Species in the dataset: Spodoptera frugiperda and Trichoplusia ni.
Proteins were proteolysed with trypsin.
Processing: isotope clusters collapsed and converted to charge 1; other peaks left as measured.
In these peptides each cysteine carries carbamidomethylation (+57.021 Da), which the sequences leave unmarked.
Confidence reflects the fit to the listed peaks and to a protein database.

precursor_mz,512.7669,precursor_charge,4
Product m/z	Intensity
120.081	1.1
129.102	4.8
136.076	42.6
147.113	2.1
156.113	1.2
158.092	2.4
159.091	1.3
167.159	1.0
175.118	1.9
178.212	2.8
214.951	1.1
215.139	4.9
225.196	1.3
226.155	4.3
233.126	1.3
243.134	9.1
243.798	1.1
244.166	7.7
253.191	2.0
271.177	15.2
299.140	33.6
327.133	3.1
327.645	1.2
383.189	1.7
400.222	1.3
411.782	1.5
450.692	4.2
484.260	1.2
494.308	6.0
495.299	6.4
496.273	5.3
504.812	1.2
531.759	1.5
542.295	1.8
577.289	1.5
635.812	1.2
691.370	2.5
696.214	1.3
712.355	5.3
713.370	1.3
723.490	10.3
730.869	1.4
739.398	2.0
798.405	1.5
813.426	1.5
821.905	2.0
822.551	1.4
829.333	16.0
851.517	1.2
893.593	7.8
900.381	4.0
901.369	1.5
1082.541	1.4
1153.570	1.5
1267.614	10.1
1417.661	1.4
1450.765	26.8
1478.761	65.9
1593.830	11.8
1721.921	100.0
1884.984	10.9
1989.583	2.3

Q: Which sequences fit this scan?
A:
1. YYPSRDEEDAVIRPLPK	99%

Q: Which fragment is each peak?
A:
m/z 129.102: y1-H2O
m/z 136.076: imm(Y)
m/z 147.113: y1
m/z 226.155: y2-H2O
m/z 244.166: y2
m/z 299.140: a2
m/z 327.133: b2
m/z 411.782: y7++
m/z 504.812: y9++
m/z 542.295: y14+++
m/z 691.370: y12++
m/z 723.490: y6
m/z 822.551: y7
m/z 893.593: y8
m/z 1721.921: y15
m/z 1884.984: y16

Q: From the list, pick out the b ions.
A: b2.

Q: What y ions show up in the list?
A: y1, y2, y6, y7, y8, y9, y12, y14, y15 and y16.

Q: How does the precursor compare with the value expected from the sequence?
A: That is an error of +0.5 ppm, since the calculated m/z is 512.7666.